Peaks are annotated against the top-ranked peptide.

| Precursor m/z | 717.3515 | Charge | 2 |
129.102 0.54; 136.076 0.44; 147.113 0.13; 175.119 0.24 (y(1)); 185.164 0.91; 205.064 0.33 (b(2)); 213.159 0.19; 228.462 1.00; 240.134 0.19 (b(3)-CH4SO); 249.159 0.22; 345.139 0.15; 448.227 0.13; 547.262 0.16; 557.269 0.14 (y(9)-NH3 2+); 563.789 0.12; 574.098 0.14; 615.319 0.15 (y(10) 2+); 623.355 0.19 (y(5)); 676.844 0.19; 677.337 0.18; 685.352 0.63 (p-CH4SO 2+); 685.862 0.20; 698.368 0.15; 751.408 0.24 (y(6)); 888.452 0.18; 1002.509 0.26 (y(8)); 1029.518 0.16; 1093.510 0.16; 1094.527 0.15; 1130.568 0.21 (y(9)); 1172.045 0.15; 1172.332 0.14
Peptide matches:
- GM[+15.9949]VQNHQFSTLR - 0.99
Molecular formula: C60H96N20O19S
Calculated monoisotopic mass: 1432.6881 Da
Mass error: +0.2 ppm
Intensity explained: 31%
Bonds covered: 6 of 11
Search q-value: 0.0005
Source protein: A-kinase anchor protein 17A (AKAP17A, Q02040)
Position in protein: 57-68
Observed mass: 1432.688 Da
Order not fixed by the main ion series: G1-M2, N5-H6, F8-L11

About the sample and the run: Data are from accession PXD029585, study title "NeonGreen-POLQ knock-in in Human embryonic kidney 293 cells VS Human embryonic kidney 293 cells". Sample origin: Homo sapiens. Sample conditions: strain: HEK-293T; material: nuclear extract; extract: mNeonGreen-Trap immunoprecipitation. Protein digestion was performed with trypsin. Acquisition: HCD on Orbitrap Exploris 480.